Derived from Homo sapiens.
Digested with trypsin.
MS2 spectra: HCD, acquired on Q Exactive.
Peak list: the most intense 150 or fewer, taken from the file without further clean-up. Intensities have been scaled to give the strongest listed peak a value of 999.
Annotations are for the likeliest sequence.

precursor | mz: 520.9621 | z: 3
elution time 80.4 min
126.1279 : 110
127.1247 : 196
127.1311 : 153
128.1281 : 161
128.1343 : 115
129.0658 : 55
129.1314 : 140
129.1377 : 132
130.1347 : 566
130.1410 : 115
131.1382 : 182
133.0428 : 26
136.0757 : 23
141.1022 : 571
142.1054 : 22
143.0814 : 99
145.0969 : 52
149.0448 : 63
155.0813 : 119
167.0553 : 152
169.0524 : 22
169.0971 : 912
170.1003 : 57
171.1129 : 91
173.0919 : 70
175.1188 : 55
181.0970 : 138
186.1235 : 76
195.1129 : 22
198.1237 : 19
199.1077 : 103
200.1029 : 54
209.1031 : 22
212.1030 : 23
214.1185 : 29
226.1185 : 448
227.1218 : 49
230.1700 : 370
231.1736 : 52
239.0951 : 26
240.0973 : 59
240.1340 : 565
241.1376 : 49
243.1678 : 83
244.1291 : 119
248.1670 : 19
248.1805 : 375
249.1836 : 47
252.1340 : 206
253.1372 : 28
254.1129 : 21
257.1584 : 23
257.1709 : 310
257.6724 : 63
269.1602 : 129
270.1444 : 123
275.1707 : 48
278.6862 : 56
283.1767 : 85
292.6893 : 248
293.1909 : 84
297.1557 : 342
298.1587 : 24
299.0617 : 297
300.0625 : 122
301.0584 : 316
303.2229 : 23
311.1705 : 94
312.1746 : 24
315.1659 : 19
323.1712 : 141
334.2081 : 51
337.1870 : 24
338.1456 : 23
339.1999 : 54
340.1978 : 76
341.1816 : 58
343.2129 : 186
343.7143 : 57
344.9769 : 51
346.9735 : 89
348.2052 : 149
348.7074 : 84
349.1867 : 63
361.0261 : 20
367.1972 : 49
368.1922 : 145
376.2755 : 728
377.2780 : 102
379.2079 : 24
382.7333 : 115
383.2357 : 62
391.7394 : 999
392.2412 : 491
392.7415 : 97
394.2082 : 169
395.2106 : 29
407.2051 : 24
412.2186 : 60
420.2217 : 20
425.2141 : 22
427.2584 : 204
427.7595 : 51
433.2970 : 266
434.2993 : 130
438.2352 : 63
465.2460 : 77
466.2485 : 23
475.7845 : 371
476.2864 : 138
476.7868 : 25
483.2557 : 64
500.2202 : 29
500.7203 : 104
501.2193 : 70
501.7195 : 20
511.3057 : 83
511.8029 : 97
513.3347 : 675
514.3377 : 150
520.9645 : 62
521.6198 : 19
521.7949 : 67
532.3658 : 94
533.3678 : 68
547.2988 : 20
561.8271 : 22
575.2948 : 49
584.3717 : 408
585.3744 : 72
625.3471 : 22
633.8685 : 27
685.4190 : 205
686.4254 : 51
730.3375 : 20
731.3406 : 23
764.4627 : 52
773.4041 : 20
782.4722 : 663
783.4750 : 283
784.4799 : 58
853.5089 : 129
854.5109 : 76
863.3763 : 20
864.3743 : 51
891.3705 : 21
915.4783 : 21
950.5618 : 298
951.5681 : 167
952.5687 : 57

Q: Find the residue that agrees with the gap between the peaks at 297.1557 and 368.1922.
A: Between the peaks lies a gap of 71.0365, matching alanine (A), for which the residue mass is 71.0371.

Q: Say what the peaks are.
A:
  376.2755 y(1)
  513.3347 y(2)
  257.1709 y(2)^2+
  584.3717 y(3)
  292.6893 y(3)^2+
  685.4190 y(4)
  343.2129 y(4)^2+
  782.4722 y(5)
  391.7394 y(5)^2+
  853.5089 y(6)
  427.2584 y(6)^2+
  950.5618 y(7)
  475.7845 y(7)^2+
  511.3057 y(8)^2+
  561.8271 y(9)^2+
  226.1185 b(3)
  297.1557 b(4)
  368.1922 b(5)
  334.2081 y(4)-H2O^2+
  764.4627 y(5)-H2O
  382.7333 y(5)-H2O^2+
  198.1237 a(3)
  269.1602 a(4)
  340.1978 a(5)
  520.9645 precursor^3+
  141.1022 int. AP-CO
  143.0814 int. AA
  145.0969 int. AT-CO
  155.0813 int. AT-H2O
  169.0971 int. AP
  171.1129 int. PT-CO
  173.0919 int. AT
  181.0970 int. PT-H2O
  199.1077 int. PT
  209.1031 int. AH
  214.1185 int. AAA
  240.1340 int. APA
  244.1291 int. AAT
  252.1340 int. TAP-H2O
  270.1444 int. TAP
  311.1705 int. APAA
  315.1659 int. AAAT
  337.1870 int. APAP
  341.1816 int. ATAP
  367.1972 int. PAPT
  407.2051 int. PTAH
  412.2186 int. PAAAT
  438.2352 int. PAPTA
  483.2557 int. PAAATA
  575.2948 int. PAPTAH
  230.1700 whole tag
  126.1279 tag reporter
  127.1247 tag reporter
  127.1311 tag reporter
  128.1281 tag reporter
  128.1343 tag reporter
  129.1314 tag reporter
  129.1377 tag reporter
  130.1347 tag reporter
  130.1410 tag reporter
  131.1382 tag reporter
  142.1054 int. AP-CO iso1
  170.1003 int. AP iso1
  227.1218 b(3) iso1
  231.1736 whole tag iso1
  241.1376 int. APA iso1
  253.1372 int. TAP-H2O iso1
  257.6724 y(2)^2+ iso1
  293.1909 y(3)^2+ iso1
  298.1587 b(4) iso1
  312.1746 int. APAA iso1
  343.7143 y(4)^2+ iso1
  377.2780 y(1) iso1
  383.2357 y(5)-H2O^2+ iso1
  392.2412 y(5)^2+ iso1
  392.7415 y(5)^2+ iso2
  427.7595 y(6)^2+ iso1
  476.2864 y(7)^2+ iso1
  476.7868 y(7)^2+ iso2
  511.8029 y(8)^2+ iso1
  514.3377 y(2) iso1
  585.3744 y(3) iso1
  686.4254 y(4) iso1
  783.4750 y(5) iso1
  784.4799 y(5) iso2
  854.5109 y(6) iso1
  951.5681 y(7) iso1
  952.5687 y(7) iso2

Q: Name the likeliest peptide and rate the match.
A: GAPAAATAPAPTAHK[TMT6plex] (prob. 0.98)

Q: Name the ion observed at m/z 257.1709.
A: The peak at m/z 257.1709 is y(2)^2+: the last 2 residues (HK), charge 2+.

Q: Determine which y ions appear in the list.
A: y1, y2, y3, y4, y5, y6, y7, y8 and y9.

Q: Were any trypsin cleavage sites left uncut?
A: None were missed.

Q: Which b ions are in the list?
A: b3, b4 and b5.